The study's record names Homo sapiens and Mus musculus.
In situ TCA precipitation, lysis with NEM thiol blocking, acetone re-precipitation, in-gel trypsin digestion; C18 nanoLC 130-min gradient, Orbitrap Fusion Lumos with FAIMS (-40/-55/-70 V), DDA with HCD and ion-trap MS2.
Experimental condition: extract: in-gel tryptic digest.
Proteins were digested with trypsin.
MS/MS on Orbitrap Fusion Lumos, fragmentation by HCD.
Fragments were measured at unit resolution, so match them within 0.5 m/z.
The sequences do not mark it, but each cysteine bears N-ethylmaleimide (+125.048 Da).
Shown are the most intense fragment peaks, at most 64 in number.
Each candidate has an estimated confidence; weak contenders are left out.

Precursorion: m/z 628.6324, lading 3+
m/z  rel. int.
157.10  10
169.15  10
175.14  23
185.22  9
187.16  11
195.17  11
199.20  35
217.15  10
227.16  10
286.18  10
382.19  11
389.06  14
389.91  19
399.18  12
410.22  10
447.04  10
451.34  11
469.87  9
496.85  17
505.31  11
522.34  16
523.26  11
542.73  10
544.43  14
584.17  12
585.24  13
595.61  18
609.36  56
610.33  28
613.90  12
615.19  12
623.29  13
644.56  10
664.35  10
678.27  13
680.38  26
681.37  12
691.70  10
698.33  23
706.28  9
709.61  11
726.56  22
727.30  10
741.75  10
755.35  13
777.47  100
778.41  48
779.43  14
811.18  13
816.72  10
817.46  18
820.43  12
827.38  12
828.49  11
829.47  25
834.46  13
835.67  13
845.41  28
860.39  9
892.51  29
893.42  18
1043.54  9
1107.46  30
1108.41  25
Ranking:
#1 IPSTPDSFM(+15.99)DPASALYR (firm)
Mods: oxidation on M9 | Error: -0.9 ppm | Share of listed intensity explained: 50% | Bond coverage: 10 of 16 | From protein: Proteasome subunit beta type-4 (PSMB4, P28070) | Location: 24-40 | Taxon: Homo sapiens
Peak labels: {"y7": 777.47, "y5": 609.36, "y7 13C": 778.41, "b10": 1107.46, "y8": 892.51, "y5 13C": 610.33, "b8": 845.41, "y6": 680.38, "b10 13C": 1108.41, "y1": 175.14, "b7": 698.33, "y8 13C": 893.42, "b9^2": 496.85, "y4": 522.34, "b4": 399.18, "b8-18": 827.38, "y6 13C": 681.37, "y3": 451.34, "y4-17": 505.31, "y8^2": 447.04, "y1-18": 157.10}